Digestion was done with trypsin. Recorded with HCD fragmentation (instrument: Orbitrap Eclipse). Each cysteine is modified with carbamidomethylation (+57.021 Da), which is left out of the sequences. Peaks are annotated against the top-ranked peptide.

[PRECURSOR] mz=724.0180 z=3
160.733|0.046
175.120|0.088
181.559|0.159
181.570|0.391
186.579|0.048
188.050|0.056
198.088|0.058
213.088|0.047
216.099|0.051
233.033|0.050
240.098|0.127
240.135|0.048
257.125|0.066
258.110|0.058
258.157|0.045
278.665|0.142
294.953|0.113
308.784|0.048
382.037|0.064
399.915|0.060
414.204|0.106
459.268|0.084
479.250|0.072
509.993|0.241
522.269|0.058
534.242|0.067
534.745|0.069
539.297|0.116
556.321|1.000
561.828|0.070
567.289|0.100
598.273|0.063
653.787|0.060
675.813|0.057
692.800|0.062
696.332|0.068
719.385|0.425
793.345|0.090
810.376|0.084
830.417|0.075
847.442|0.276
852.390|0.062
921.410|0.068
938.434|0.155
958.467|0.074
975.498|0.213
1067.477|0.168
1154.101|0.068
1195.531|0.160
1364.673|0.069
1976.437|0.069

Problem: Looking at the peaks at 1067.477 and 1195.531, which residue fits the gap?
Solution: Taking the difference yields 128.054, in agreement with glutamine (Q), residue mass 128.059.

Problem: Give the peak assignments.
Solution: [(175.120, "y1 +R"), (459.268, "y3 +NK(ac)"), (556.321, "y4 +P"), (278.665, "y4++"), (719.385, "y5 +Y"), (847.442, "y6 +Q"), (975.498, "y7 +Q"), (216.099, "b2 +TN"), (567.289, "b5 +TLH"), (696.332, "b6 +E"), (810.376, "b7 +N"), (938.434, "b8 +Q"), (1067.477, "b9 +E"), (534.242, "b9++"), (1195.531, "b10 +Q"), (598.273, "b10++"), (539.297, "y4-NH3"), (830.417, "y6-NH3"), (958.467, "y7-NH3"), (198.088, "b2-H2O"), (793.345, "b7-NH3"), (921.410, "b8-NH3"), (653.787, "b11-NH3++"), (240.098, "int QE-H2O"), (257.125, "int QQ"), (258.110, "int QE"), (534.745, "b9++ isotope")]

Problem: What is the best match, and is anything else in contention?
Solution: TNTLHENQEQQQYPNK(ac)R
Posterior probability: 99%

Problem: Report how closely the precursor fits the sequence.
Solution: We calculate m/z 724.0139, so the error is +5.6 ppm.

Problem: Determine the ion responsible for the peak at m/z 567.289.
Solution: That peak, m/z 567.289, is b5: the first 5 residues (TNTLH), charge 1+.

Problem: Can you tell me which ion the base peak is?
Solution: The peak at m/z 556.321 is assigned to y4, which represents the last 4 residues (PNKR), charge 1+.